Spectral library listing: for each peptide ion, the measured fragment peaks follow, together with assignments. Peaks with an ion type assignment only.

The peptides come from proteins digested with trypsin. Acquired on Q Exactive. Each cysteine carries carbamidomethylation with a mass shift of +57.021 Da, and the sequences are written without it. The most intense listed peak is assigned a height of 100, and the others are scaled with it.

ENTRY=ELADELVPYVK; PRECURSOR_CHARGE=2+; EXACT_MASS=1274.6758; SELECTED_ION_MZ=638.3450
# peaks
• 147.112:6.7 (y1)
• 187.070:4.2 (int AD)
• 197.127:15.1 (int VP)
• 215.138:46.4 (a2)
• 225.122:4.6 (b2-H2O)
• 243.133:17.6 (b2)
• 245.075:13.7 (int DE)
• 246.180:5.3 (y2)
• 261.122:13.0 (int PY)
• 296.159:4.0 (b3-H2O)
• 316.112:2.0 (int ADE)
• 360.189:4.8 (int VPY)
• 411.185:9.1 (b4-H2O)
• 506.295:100.0 (y4)
• 540.226:4.3 (b5-H2O)
• 605.363:17.7 (y5)
• 718.445:11.9 (y6)
• 847.492:6.4 (y7)
• 962.516:12.9 (y8)
• 1033.553:19.2 (y9)
END
Probability: 0.99

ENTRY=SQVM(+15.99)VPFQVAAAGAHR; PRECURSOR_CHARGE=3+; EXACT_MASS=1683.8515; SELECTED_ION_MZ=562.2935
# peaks
• 175.118:48.4 (y1)
• 216.096:65.7 (b2)
• 247.109:33.3 (int VM(+15.99))
• 315.163:5.6 (b3)
• 373.184:41.9 (int PFQ)
• 440.234:32.5 (y4)
• 462.199:11.1 (b4)
• 511.269:33.8 (y5)
• 582.307:77.6 (y6)
• 653.343:100.0 (y7)
• 752.408:50.4 (y8)
• 933.446:4.8 (b8)
• 1124.590:45.9 (y11)
END
Probability: 0.99

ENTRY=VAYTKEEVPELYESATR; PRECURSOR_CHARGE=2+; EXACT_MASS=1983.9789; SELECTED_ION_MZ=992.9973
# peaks
• 175.118:5.9 (y1)
• 230.149:11.9 (int TK)
• 435.218:3.0 (b4)
• 692.357:6.0 (b6)
• 821.399:14.1 (b7)
• 920.466:25.6 (b8)
• 1065.517:100.0 (y9)
• 1164.584:17.6 (y10)
• 1293.624:18.7 (y11)
• 1422.665:23.1 (y12)
• 1423.670:36.7 (y12 M+1)
END
Probability: 0.90

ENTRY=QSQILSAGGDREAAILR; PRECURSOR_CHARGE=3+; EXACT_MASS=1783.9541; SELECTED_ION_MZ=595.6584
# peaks
• 175.118:25.3 (y1)
• 198.086:6.9 (b2-H2O)
• 201.122:7.7 (int LS)
• 216.096:3.6 (b2)
• 327.127:36.3 (b3-NH3)
• 440.211:7.2 (b4-NH3)
• 529.290:3.3 (y10++)
• 564.805:26.8 (y11++)
• 589.651:64.3 (p-H2O+++)
• 608.322:81.1 (y12++)
• 664.863:100.0 (y13++)
• 721.405:34.2 (y14++)
• 785.433:25.0 (y15++)
• 828.948:7.7 (y16++)
END
Probability: 0.99

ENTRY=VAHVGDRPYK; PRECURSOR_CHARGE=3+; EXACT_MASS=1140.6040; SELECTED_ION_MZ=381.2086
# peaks
• 143.117:30.8 (a2)
• 171.112:5.4 (b2)
• 181.107:4.4 (int AH-CO)
• 209.103:83.9 (int AH)
• 209.139:52.0 (int HV-CO)
• 237.133:33.2 (int HV)
• 308.170:41.0 (b3)
• 324.505:100.0 (y8+++)
• 348.184:33.8 (y9+++)
• 417.726:40.0 (y7++)
• 486.254:85.8 (y8++)
• 521.773:35.1 (y9++)
• 735.375:100.0 (y6)
• 834.444:70.2 (y7)
END
Probability: 0.99

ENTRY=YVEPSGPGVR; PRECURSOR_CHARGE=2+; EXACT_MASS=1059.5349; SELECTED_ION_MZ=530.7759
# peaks
• 175.118:8.0 (y1)
• 235.143:90.2 (a2)
• 263.138:39.8 (b2)
• 335.186:17.3 (y7++)
• 392.180:2.3 (b3)
• 428.259:11.5 (y4)
• 485.280:9.7 (y5)
• 572.311:12.0 (y6)
• 669.365:100.0 (y7)
• 780.396:7.7 (y8-H2O)
• 798.406:40.0 (y8)
• 897.474:4.0 (y9)
END
Probability: 0.99